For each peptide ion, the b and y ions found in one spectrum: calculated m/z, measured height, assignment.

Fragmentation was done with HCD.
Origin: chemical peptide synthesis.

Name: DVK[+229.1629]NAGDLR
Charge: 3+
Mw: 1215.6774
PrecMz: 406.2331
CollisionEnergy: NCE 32
Product m/z    rel. int.      Annotation
--------------------------------------------
175.119        47.0           y1
215.103        7.0            b2
288.203        100.0          y2
379.224        5.0            b5++
403.230        6.0            y3
460.251        34.0           y4
501.798        40.0           y7++
531.289        14.0           y5
572.361        21.0           b3
645.331        19.0           y6
686.403        3.0            b4
//

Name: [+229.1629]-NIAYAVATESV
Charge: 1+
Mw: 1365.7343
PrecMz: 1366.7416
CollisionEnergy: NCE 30
Product m/z    rel. int.      Annotation
--------------------------------------------
334.161        1.0            y3
344.213        23.0           b1
457.297        38.0           b2
506.246        1.0            y5
528.334        60.0           b3
691.398        62.0           b4
762.435        100.0          b5
861.503        80.0           b6
932.540        48.0           b7
1033.588       19.0           b8
1162.631       13.0           b9
1249.663       6.0            b10
//

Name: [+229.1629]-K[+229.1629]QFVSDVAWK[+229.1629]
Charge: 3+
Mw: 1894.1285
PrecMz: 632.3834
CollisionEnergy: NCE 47
Product m/z    rel. int.      Annotation
--------------------------------------------
294.218        22.0           b1++
358.247        54.0           b2++
376.276        91.0           y1
431.781        34.0           b3++
481.315        11.0           b4++
524.831        10.0           b5++
562.355        45.0           y2
582.345        100.0          b6++
587.428        25.0           b1
631.879        8.0            b7++
633.392        33.0           y3
715.487        11.0           b2
732.461        15.0           y4
862.555        8.0            b3
934.520        9.0            y6
1163.682       19.0           b6
1333.788       3.0            b8
//

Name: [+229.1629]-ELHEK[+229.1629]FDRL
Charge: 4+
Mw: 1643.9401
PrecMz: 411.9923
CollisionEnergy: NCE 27
Product m/z    rel. int.      Annotation
--------------------------------------------
288.203        9.5            y2
305.182        38.1           b3++
359.213        42.8           b1
365.890        14.3           b5+++
369.703        19.0           b4++
391.891        38.1           y7+++
429.585        23.8           y8+++
453.255        14.3           b7+++
454.282        52.4           y5++
472.297        52.4           b2
518.803        100.0          y6++
550.298        9.5            y4
587.333        9.5            y7++
//

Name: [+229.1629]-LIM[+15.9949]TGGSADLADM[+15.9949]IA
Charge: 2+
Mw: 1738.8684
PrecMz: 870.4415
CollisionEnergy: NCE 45
Product m/z    rel. int.      Annotation
--------------------------------------------
203.139        6.0            y2
343.254        100.0          b1
456.338        92.0           b2
603.374        31.0           b3
704.421        13.0           b4
761.443        14.0           b5
818.464        14.0           b6
905.496        8.0            b7
976.534        2.0            b8
1091.560       22.0           b9
//

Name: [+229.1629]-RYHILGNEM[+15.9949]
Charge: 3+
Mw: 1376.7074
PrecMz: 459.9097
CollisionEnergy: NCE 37
Product m/z    rel. int.      Annotation
--------------------------------------------
166.053        35.0           y1
193.639        4.0            b1++
343.700        53.0           b3++
400.242        42.0           b4++
456.784        27.0           b5++
485.295        37.0           b6++
542.317        100.0          b7++
549.335        5.0            b2
606.838        11.0           b8++
686.394        23.0           b3
799.478        7.0            b4
969.583        3.0            b6
1083.626       2.0            b7
//

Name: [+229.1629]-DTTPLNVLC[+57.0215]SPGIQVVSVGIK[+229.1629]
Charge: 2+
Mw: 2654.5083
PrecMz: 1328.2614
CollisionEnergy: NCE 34
Product m/z    rel. int.      Annotation
--------------------------------------------
345.197        28.6           b1
376.276        67.3           y1
446.245        26.5           b2
489.360        20.4           y2
546.381        100.0          y3
547.292        97.9           b3
645.450        28.6           y4
732.482        81.6           y5
757.429        32.6           b5
831.550        40.8           y6
871.472        71.4           b6
930.619        18.4           y7
970.541        67.3           b7
1055.119       6.1            y18++
1058.677       28.6           y8
1083.625       49.0           b8
1171.761       4.1            y9
1228.783       6.1            y10
1243.655       34.7           b9
1325.835       61.2           y11
1330.687       30.6           b10
1412.867       24.5           y12
1484.762       4.1            b12
1572.898       18.4           y13
1597.846       6.1            b13
1685.982       16.3           y14
1725.904       6.1            b14
1785.051       4.1            y15
1824.973       4.1            b15
//

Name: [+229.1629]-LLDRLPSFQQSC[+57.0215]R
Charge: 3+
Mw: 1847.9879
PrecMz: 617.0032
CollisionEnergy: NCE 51
Product m/z    rel. int.      Annotation
--------------------------------------------
175.119        65.0           y1
335.150        15.0           y2
343.254        100.0          b1
364.237        28.0           b4++
420.779        4.0            b5++
422.182        17.0           y3
456.338        47.0           b2
469.305        3.0            b6++
512.821        15.0           b7++
550.240        13.0           y4
571.365        96.0           b3
586.355        4.0            b8++
639.822        1.0            y10++
650.385        3.0            b9++
678.299        9.0            y5
727.466        2.0            b4
825.367        10.0           y6
912.399        17.0           y7
1009.452       23.0           y8
1122.536       5.0            y9
//

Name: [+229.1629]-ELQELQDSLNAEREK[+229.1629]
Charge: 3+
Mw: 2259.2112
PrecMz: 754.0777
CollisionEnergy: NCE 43
Product m/z    rel. int.      Annotation
--------------------------------------------
331.213        63.0           y3++
359.213        100.0          b1
376.276        31.0           y1
431.253        1.0            y5++
472.297        54.0           b2
505.318        20.0           y2
588.333        8.0            y8++
600.355        57.0           b3
661.419        7.0            y3
729.398        67.0           b4
766.418        1.0            y11++
790.462        2.0            y4
842.482        15.0           b5
861.499        3.0            y5
970.541        4.0            b6
975.542        3.0            y6
1085.568       8.0            b7
1088.626       2.0            y7
1172.600       2.0            b8
1175.658       9.0            y8
1290.685       3.0            y9
1418.744       1.0            y10
1531.828       1.0            y11
//

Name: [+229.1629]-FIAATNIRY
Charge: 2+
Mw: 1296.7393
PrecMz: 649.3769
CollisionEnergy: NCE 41
Product m/z    rel. int.      Annotation
--------------------------------------------
182.081        5.0            y1
338.182        12.0           y2
377.239        98.0           b1
490.323        68.0           b2
558.840        8.0            b8++
561.360        100.0          b3
565.309        8.0            y4
632.397        86.0           b4
666.357        7.0            y5
733.445        48.0           b5
737.394        14.0           y6
808.431        34.0           y7
847.488        52.0           b6
921.515        29.0           y8
960.572        14.0           b7
//

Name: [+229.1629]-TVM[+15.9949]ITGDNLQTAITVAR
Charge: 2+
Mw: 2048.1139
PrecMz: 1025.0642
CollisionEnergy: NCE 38
Product m/z    rel. int.      Annotation
--------------------------------------------
175.119        51.0           y1
246.156        13.0           y2
331.218        100.0          b1
345.224        9.0            y3
430.286        82.0           b2
446.272        15.0           y4
559.356        9.0            y5
577.322        29.0           b3
630.393        16.0           y6
690.406        11.0           b4
731.441        14.0           y7
791.453        9.0            b5
859.500        12.0           y8
963.502        8.0            b7
972.584        12.0           y9
1077.545       9.0            b8
1086.627       74.0           y10
1190.629       4.0            b9
1201.654       7.0            y11
1258.675       37.0           y12
1359.723       34.0           y13
1472.807       16.0           y14
//